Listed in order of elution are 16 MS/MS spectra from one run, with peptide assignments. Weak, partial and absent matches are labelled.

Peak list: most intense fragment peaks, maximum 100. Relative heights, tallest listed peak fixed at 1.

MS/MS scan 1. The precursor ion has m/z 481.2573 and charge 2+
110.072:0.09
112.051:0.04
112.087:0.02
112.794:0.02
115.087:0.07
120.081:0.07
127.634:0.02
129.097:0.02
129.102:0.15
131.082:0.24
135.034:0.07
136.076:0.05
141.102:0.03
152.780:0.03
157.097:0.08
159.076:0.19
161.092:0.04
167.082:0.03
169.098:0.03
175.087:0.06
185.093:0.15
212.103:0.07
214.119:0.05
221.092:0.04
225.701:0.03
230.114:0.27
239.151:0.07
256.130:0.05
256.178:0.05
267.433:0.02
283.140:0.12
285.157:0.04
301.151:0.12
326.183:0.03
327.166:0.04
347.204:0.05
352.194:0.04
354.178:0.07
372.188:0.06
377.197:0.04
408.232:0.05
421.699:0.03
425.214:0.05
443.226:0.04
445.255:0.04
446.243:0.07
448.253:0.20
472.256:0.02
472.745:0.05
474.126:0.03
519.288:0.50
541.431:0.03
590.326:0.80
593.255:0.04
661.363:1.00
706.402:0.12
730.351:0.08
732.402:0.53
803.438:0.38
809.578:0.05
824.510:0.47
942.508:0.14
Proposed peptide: SAAAAAATRTA (prob. 0.99)
PTMs: none
Theoretical neutral mass: 960.4989 Da
Protein match: Heterogeneous nuclear ribonucleoprotein D-like (HNRNPDL, O14979)
Protein positions: 98-108
Taxon: Homo sapiens
Order not fixed by the main ion series: S1-A2, R9-A11
Ions assigned:
  661.363 y7
  590.326 y6
  732.402 y8
  519.288 y5
  803.438 y9
  230.114 b3
  131.082 a2
  448.253 y4
  159.076 b2
  283.140 b4-H2O
  301.151 b4
  354.178 b5-H2O
  212.103 b3-H2O
  372.188 b5
  425.214 b6-H2O
  472.745 prec-NH3^2
  214.119 internal AAA
  347.204 y3
  285.157 internal AAAA
  443.226 b6
  112.087 imm R-NH3
  472.256 prec-H2O^2

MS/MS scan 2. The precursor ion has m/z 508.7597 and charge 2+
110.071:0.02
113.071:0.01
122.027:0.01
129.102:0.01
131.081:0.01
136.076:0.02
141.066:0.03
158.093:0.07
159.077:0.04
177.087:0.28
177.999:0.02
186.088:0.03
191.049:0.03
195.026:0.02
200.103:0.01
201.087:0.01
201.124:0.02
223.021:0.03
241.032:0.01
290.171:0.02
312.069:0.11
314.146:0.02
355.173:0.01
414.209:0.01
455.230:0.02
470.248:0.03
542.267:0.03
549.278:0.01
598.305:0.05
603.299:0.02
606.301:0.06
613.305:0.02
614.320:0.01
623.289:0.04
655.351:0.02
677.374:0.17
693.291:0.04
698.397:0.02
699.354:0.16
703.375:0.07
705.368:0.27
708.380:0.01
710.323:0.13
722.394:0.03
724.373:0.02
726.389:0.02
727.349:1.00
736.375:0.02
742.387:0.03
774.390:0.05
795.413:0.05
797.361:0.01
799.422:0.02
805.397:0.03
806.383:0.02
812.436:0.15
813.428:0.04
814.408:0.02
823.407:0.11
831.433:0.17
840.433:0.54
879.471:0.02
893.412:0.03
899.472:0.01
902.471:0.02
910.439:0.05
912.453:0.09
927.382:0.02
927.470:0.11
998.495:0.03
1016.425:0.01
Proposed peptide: NAQRQEISA (prob. 0.99)
PTMs: none
Theoretical neutral mass: 1015.5047 Da
Protein match: Annexin A5 (ANXA5, P08758)
Protein positions: 47-55
Taxon: Homo sapiens
Order not fixed by the main ion series: none
Ions assigned:
  727.349 b6
  840.433 b7
  177.087 y2
  831.433 y7
  699.354 a6
  812.436 a7
  710.323 b6-NH3
  927.470 b8
  823.407 b7-NH3
  703.375 y6
  158.093 a2
  910.439 b8-NH3
  598.305 b5
  813.428 y7-H2O
  159.077 y2-H2O
  470.248 b4
  542.267 internal QRQE
  186.088 b2
  314.146 b3
  902.471 y8
  201.124 internal IS
  814.408 y7-NH3
  455.230 b8-H2O^2
  290.171 y3
  899.472 a8
  200.103 internal AQ
  414.209 internal RQE
  355.173 b6-H2O^2

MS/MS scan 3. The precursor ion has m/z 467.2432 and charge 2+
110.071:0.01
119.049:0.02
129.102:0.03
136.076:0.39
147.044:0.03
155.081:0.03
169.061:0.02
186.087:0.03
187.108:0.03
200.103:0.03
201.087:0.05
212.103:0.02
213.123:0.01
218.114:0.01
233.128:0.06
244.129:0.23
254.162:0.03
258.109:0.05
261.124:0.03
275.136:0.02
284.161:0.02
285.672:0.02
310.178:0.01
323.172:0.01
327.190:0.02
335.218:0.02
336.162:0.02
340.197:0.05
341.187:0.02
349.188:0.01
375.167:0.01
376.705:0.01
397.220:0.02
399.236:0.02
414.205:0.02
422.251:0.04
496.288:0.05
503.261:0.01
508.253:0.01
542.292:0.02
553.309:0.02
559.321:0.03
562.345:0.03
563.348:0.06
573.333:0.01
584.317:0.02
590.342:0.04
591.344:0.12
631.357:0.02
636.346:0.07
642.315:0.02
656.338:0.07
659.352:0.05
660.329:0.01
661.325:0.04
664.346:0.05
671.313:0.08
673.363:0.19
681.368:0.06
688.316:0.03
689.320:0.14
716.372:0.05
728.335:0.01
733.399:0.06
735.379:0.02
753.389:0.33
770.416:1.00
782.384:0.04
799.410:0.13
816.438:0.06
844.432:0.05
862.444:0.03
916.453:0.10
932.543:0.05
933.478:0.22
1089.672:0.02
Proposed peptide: YPNKGVGQA (prob. 0.99)
PTMs: none
Theoretical neutral mass: 932.4716 Da
Protein match: Zinc finger protein 638 (ZNF638, Q14966)
Protein positions: 1362-1370
Taxon: Homo sapiens
Order not fixed by the main ion series: G5-V6
Ions assigned:
  770.416 y8
  136.076 imm Y
  753.389 y8-NH3
  933.478 prec
  673.363 y7
  656.338 y7-NH3
  233.128 a2
  816.438 a8
  659.352 b6
  844.432 b8
  258.109 y3-NH3
  201.087 y2-NH3
  496.288 internal PNKGV
  340.197 internal PNK
  716.372 b7
  559.321 y6
  186.087 internal GQ
  261.124 b2
  200.103 y2-H2O
  399.236 internal NKGV
  212.103 internal PN
  275.136 y3
  397.220 internal PNKG
  631.357 a6
  542.292 y6-NH3
  553.309 internal PNKGVG
  503.261 b4
  218.114 y2
  375.167 b3

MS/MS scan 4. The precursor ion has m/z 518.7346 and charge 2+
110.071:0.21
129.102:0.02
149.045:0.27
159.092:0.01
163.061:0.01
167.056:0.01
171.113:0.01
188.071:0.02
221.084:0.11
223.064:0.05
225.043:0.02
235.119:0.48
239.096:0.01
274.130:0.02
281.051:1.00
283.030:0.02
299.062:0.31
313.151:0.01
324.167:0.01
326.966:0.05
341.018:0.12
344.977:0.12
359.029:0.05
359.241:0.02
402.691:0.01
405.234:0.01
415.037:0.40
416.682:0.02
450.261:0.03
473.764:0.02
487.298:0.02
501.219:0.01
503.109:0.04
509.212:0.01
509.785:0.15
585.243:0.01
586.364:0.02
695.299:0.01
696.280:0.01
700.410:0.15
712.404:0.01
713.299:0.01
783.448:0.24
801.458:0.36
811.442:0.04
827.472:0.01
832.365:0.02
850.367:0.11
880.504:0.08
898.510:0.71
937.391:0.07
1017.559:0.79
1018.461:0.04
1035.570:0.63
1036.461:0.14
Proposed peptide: VSHQAGDHW (prob. 0.90)
PTMs: none
Theoretical neutral mass: 1035.4522 Da
Protein match: Major vault protein (MVP, Q14764)
Protein positions: 349-357
Taxon: Homo sapiens
Order not fixed by the main ion series: A5-D7
Ions assigned:
  110.071 imm H
  1036.461 prec
  850.367 y7
  937.391 y8
  416.682 b8^2
  832.365 b8
  695.299 b7
  159.092 imm W
  585.243 y5
  696.280 y6-NH3
  713.299 y6
  324.167 b3
Probable second peptide in the scan: HPTNVQRLA, 2+, precursor 518.29. Ions: b2 235.119, y3 359.241, y4 487.298, y5 586.364, y6 700.410, y7 801.458, y8 898.510

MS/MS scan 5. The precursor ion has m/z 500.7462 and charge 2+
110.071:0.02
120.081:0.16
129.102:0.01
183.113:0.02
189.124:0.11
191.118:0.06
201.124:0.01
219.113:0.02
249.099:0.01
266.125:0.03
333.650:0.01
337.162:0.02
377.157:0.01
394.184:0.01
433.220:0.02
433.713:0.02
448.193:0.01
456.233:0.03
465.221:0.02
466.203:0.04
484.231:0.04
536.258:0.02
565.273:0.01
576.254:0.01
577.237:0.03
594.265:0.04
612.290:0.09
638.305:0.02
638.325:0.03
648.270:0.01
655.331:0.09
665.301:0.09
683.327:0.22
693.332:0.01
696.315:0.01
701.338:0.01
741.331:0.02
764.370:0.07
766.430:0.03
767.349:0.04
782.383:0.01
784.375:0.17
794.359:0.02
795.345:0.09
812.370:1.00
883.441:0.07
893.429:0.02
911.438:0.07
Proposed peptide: FAQHQAEVA (prob. 0.99)
PTMs: none
Theoretical neutral mass: 999.4774 Da
Protein match: Chloride channel CLIC-like protein 1 (CLCC1, Q96S66)
Protein positions: 237-245
Taxon: Homo sapiens
Order not fixed by the main ion series: F1-A2, Q3-H4
Ions assigned:
  812.370 b7
  683.327 b6
  784.375 a7
  120.081 imm F
  189.124 y2
  795.345 b7-NH3
  612.290 b5
  655.331 a6
  911.438 b8
  764.370 y7-H2O
  883.441 a8
  191.118 a2
  484.231 b4
  466.203 internal HQAE
  266.125 internal QH
  456.233 a4
  219.113 b2
  465.221 internal AQHQ
  110.071 imm H
  794.359 b7-H2O
  893.429 b8-H2O
  337.162 internal AQH
  394.184 internal QHQ
  333.650 b6-NH3^2
  782.383 y7

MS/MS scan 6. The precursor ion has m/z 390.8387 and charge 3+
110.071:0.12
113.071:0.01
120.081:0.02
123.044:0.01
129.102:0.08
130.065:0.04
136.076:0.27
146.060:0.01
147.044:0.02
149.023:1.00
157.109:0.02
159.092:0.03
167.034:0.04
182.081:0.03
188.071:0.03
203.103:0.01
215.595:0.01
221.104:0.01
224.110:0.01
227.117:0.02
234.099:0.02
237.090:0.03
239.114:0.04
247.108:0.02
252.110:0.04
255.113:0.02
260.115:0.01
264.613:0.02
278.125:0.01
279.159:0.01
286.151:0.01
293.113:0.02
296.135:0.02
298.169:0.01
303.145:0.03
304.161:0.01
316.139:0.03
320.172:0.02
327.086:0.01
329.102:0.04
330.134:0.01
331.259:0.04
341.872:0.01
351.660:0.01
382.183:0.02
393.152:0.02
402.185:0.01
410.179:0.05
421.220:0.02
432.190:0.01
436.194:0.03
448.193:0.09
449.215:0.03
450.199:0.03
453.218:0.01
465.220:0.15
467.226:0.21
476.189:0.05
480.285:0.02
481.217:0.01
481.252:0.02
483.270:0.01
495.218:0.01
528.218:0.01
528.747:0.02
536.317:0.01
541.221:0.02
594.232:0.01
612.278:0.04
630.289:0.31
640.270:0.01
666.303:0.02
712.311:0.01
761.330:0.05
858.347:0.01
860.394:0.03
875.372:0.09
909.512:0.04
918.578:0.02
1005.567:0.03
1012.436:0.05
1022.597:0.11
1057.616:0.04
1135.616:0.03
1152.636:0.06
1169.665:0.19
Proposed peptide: GTHNMYREY (prob. 0.99)
PTMs: none
Theoretical neutral mass: 1169.4924 Da
Protein match: Large ribosomal subunit protein eL20 (RPL18A, Q02543)
Protein positions: 89-97
Taxon: Homo sapiens
Order not fixed by the main ion series: G1-T2, R7-E8
Ions assigned:
  630.289 y4
  136.076 imm Y
  467.226 y3
  110.071 imm H
  875.372 y6
  410.179 b4
  761.330 y5
  1012.436 y7
  612.278 y4-H2O
  449.215 y3-H2O
  182.081 y1
  450.199 y3-NH3
  296.135 b3
  541.221 b5
  393.152 b4-NH3
  293.113 y2-H2O
  382.183 a4
  278.125 b3-H2O
  858.347 y6-NH3
  495.218 b8^2

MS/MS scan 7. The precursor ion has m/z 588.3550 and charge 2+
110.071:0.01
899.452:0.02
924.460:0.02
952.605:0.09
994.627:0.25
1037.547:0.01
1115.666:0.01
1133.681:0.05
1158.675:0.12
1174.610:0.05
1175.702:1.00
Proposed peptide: VALREIRRY (prob. 0.60); or another sequence or form (prob. 0.40)
Ions assigned:
  1175.702 prec
  994.627 b8

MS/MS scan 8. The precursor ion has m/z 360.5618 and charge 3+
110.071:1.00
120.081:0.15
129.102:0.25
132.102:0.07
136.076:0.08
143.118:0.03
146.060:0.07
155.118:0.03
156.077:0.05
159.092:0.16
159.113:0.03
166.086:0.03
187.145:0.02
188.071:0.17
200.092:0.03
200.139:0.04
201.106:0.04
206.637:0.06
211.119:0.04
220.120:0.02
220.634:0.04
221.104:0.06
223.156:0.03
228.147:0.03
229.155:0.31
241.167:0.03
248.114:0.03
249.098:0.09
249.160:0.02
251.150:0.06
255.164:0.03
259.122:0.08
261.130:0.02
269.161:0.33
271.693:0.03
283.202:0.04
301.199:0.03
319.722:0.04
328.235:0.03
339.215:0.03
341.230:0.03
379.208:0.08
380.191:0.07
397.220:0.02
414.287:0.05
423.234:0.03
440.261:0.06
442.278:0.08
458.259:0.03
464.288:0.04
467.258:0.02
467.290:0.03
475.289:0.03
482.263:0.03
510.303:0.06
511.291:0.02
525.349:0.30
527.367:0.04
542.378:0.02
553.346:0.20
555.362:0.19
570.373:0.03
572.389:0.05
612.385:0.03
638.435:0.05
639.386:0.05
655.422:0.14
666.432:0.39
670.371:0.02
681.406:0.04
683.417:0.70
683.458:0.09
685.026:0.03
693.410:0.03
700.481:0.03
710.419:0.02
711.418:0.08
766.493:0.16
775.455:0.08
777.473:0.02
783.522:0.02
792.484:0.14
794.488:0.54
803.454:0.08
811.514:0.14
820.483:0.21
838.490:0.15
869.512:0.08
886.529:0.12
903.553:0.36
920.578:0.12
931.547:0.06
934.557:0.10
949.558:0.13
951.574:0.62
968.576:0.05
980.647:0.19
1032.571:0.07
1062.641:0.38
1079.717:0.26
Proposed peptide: KARTILQHL (prob. 0.99)
PTMs: none
Theoretical neutral mass: 1078.6611 Da
Protein match: Pre-mRNA-processing-splicing factor 8 (PRPF8, Q6P2Q9)
Protein positions: 705-713
Taxon: Homo sapiens
Order not fixed by the main ion series: R3-I5
Ions assigned:
  110.071 imm H
  951.574 y8
  794.488 b7-NH3
  666.432 b6-NH3
  269.161 y2
  553.346 b5-NH3
  811.514 b7
  683.458 b6
  442.278 internal ARTI
  379.208 y3-H2O
  380.191 y3-NH3
  132.102 y1
  251.150 y2-H2O
  440.261 b4-NH3
  931.547 b8-NH3
  510.303 y4
  220.634 b4-NH3^2
  200.139 b2
  339.215 b3-NH3
  467.290 y8-H2O^2
  570.373 b5
  397.220 y3
  783.522 a7
  542.378 a5

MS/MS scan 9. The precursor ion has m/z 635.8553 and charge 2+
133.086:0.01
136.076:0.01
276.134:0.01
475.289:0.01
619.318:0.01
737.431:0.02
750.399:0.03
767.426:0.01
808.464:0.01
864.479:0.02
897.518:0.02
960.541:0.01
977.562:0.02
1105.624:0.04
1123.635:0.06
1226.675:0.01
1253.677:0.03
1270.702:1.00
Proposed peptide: RTRPAANPIQF (prob. 0.90)
PTMs: none
Theoretical neutral mass: 1269.6942 Da
Protein match: Ribonucleoside-diphosphate reductase large subunit (RRM1, P23921)
Protein positions: 740-750
Taxon: Homo sapiens
Order not fixed by the main ion series: R1-N7
Ions assigned:
  1270.702 prec
  1105.624 b10
  750.399 b7-NH3
  977.562 b9
  864.479 b8
  767.426 b7
  276.134 y2-H2O
  960.541 b9-NH3

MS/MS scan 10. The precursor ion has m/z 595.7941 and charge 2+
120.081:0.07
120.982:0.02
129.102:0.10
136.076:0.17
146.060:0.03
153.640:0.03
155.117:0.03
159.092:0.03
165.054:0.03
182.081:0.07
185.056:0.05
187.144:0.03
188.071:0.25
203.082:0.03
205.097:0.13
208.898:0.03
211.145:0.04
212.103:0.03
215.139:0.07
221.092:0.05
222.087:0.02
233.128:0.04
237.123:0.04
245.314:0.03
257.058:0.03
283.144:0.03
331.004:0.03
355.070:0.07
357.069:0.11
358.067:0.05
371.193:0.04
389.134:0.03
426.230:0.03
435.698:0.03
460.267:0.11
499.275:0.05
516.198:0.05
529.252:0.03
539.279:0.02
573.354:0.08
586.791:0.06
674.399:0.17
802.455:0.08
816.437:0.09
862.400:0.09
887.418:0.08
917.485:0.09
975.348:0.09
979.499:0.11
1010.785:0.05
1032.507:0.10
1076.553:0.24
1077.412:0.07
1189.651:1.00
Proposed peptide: ASDDQTIRVW (prob. 0.99)
PTMs: none
Theoretical neutral mass: 1189.5728 Da
Protein match: Coatomer subunit alpha (COPA, P53621)
Protein positions: 111-120
Taxon: Homo sapiens
Order not fixed by the main ion series: A1-S2
Ions assigned:
  674.399 y5
  205.097 y1
  460.267 y3
  1032.507 y8
  917.485 y7
  802.455 y6
  573.354 y4
  887.418 b8
  586.791 prec-H2O^2
  435.698 b8-NH3^2
  159.092 imm W
  389.134 b4

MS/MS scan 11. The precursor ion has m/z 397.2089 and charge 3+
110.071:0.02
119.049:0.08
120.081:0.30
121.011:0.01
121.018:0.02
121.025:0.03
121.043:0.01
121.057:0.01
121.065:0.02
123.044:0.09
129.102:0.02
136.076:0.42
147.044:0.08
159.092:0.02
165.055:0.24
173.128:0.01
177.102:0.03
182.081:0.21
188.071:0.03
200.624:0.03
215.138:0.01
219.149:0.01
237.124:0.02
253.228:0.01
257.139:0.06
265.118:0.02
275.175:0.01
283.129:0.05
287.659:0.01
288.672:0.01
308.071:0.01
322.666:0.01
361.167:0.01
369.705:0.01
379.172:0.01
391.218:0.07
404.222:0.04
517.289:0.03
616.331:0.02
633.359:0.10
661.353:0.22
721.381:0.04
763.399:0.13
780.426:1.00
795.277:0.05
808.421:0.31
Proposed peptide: RSRGFGFVTY (prob. 0.99)
PTMs: none
Theoretical neutral mass: 1188.6040 Da
Order not fixed by the main ion series: R1-R3, G4-G6
Ions assigned:
  780.426 a7
  136.076 imm Y
  808.421 b7
  120.081 imm F
  661.353 b6
  182.081 y1
  633.359 a6
  283.129 y2
  200.624 b3^2
  265.118 y2-H2O
  322.666 b6-NH3^2

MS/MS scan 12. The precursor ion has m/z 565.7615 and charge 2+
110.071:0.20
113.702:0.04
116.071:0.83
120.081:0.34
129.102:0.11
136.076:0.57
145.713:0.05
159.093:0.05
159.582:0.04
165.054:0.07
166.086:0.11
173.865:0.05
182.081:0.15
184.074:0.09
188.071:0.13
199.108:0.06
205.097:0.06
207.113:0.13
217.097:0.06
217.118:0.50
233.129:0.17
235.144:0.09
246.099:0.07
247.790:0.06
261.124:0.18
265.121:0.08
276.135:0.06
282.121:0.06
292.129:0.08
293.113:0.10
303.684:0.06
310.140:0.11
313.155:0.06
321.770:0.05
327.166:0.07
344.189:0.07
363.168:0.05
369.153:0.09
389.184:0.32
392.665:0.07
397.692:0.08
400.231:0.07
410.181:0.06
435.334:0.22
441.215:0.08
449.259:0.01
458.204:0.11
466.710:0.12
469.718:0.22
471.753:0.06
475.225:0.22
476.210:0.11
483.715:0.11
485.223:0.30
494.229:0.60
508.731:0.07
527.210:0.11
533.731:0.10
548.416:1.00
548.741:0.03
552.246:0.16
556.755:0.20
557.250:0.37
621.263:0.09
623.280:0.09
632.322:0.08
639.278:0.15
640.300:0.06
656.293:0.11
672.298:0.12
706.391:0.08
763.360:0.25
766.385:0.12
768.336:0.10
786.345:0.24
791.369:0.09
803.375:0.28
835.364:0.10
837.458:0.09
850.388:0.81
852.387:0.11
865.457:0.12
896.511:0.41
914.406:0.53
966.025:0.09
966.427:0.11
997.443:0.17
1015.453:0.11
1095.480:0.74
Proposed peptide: YPYQSFQTP (prob. 0.98)
PTMs: none
Theoretical neutral mass: 1129.5080 Da
Protein match: Galectin-3-binding protein (LGALS3BP, Q08380)
Protein positions: 456-464
Taxon: Homo sapiens
Order not fixed by the main ion series: Y1-P2, Y3-Q4
Ions assigned:
  116.071 y1
  136.076 imm Y
  914.406 b7
  217.118 y2
  557.250 prec-NH3^2
  120.081 imm F
  389.184 internal PYQ
  786.345 b6
  556.755 prec-H2O^2
  261.124 b2
  997.443 b8-H2O
  233.129 a2
  552.246 b4
  639.278 b5
  852.387 y7-H2O
  1015.453 b8
  768.336 b6-H2O
  621.263 b5-H2O
  623.280 internal PYQSF
  327.166 y3-H2O
  199.108 y2-H2O
  363.168 internal QSF
Probable second peptide in the scan: GSHSMRYFF, 2+, precursor 566.26. Ions: y1 166.086, b3 282.121, y2 313.155, b4 369.153, y4 632.322, b6 656.293, y5 763.360, y6 850.388, b8 966.427

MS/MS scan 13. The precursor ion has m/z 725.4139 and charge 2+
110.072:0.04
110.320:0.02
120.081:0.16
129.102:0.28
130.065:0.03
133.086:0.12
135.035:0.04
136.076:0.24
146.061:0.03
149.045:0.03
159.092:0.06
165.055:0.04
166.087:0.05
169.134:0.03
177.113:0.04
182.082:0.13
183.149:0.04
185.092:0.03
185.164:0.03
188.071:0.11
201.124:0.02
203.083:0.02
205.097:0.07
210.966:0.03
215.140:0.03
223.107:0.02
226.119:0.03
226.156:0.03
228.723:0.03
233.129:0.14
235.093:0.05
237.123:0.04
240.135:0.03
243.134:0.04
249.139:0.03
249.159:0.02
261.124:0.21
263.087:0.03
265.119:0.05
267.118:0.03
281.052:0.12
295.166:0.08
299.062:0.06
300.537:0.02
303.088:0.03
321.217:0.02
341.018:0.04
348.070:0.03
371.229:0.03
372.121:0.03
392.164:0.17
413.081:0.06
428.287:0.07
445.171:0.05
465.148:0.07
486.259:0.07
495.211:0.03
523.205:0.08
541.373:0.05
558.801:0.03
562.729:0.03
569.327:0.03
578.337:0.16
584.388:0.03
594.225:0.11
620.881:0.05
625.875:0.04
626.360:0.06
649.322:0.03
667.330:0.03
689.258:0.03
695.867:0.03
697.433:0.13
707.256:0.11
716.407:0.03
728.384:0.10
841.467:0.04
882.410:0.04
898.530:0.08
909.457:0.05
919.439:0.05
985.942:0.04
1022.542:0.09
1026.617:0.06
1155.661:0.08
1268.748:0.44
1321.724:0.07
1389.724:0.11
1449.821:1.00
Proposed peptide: KSLVIELDKELY (prob. 0.99)
PTMs: none
Theoretical neutral mass: 1448.8126 Da
Protein match: SWI/SNF-related matrix-associated actin-dependent regulator of chromatin subfamily D member 2 (SMARCD2, Q92925)
Protein positions: 254-265
Taxon: Homo sapiens
Order not fixed by the main ion series: S2-V4, E6-L7
Ions assigned:
  1449.821 prec
  1268.748 b11
  136.076 imm Y
  578.337 b10^2
  182.082 y1
  1022.542 y8
  1155.661 b10
  295.166 y2
  898.530 b8
  428.287 b4
  1321.724 y11
  486.259 internal ELDK
  626.360 b11-NH3^2
  1026.617 b9
  541.373 b5
  909.457 y7
  625.875 b11-H2O^2
  667.330 y5
  649.322 y5-H2O
  569.327 b10-H2O^2
  716.407 prec-H2O^2
  371.229 internal KEL

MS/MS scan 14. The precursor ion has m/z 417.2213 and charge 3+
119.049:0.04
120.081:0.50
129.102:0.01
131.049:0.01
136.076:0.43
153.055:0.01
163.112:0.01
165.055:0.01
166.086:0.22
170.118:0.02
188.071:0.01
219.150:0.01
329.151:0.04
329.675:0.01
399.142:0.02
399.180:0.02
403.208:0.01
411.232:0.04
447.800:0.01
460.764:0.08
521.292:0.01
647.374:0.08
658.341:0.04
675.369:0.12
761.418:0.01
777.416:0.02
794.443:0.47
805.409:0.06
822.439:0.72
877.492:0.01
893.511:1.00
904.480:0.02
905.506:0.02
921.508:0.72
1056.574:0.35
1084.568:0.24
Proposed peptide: RSRGFAFVYF (prob. 0.90)
PTMs: none
Theoretical neutral mass: 1248.6404 Da
Order not fixed by the main ion series: R1-A6
Ions assigned:
  893.511 a8
  921.508 b8
  822.439 b7
  120.081 imm F
  794.443 a7
  136.076 imm Y
  1056.574 a9
  1084.568 b9
  166.086 y1
  675.369 b6
  647.374 a6
  805.409 b7-NH3
  658.341 b6-NH3
  329.151 y2
  904.480 b8-NH3
  403.208 b7-NH3^2
  329.675 b6-NH3^2

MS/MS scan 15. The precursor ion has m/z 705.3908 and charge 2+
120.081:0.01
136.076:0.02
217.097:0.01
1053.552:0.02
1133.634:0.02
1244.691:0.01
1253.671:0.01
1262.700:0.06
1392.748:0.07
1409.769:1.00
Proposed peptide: RSIPAITRYWF (prob. 0.90)
PTMs: none
Theoretical neutral mass: 1408.7616 Da
Protein match: Derlin-1 (DERL1, Q9BUN8)
Protein positions: 9-19
Taxon: Homo sapiens
Order not fixed by the main ion series: S2-I3, P4-W10
Ions assigned:
  1409.769 prec
  136.076 imm Y
  1053.552 y8
  1244.691 b10
  1253.671 y10
  120.081 imm F

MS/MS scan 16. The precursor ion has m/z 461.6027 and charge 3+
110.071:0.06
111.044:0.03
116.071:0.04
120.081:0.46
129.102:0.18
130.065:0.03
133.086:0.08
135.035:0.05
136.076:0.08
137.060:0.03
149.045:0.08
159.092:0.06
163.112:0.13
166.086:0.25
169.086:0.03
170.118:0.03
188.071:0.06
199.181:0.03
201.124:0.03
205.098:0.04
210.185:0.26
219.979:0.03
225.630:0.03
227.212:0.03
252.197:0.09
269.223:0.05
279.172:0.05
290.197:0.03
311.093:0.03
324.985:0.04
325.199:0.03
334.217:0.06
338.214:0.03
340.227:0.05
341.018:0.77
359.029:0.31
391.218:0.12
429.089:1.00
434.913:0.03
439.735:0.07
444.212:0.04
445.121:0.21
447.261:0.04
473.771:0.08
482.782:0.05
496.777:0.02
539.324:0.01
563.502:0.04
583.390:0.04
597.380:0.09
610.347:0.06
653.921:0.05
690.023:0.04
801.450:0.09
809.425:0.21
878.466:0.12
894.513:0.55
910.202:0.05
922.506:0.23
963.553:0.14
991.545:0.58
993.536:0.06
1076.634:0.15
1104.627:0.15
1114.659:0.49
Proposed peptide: KYKETDLLILF (prob. 0.98)
PTMs: none
Theoretical neutral mass: 1381.7857 Da
Protein match: Lupus La protein (SSB, P05455)
Protein positions: 174-184
Taxon: Homo sapiens
Order not fixed by the main ion series: K1-K3, E4-L7
Ions assigned:
  991.545 b8
  120.081 imm F
  166.086 y1
  1104.627 b9
  1076.634 a9
  963.553 y8
  878.466 b7
  136.076 imm Y
  439.735 b7^2
  279.172 y2

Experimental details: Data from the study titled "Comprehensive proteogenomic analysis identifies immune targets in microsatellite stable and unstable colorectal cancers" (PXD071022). Sample source (organism): Homo sapiens. Sample details: material: primary tumor tissue (colon); clinical group: colorectal adenocarcinoma; extract: HLA class I peptides (W6/32 immunoprecipitation). Protease treatment was omitted before the peptides were measured. Mass spectrometer: Orbitrap Ascend.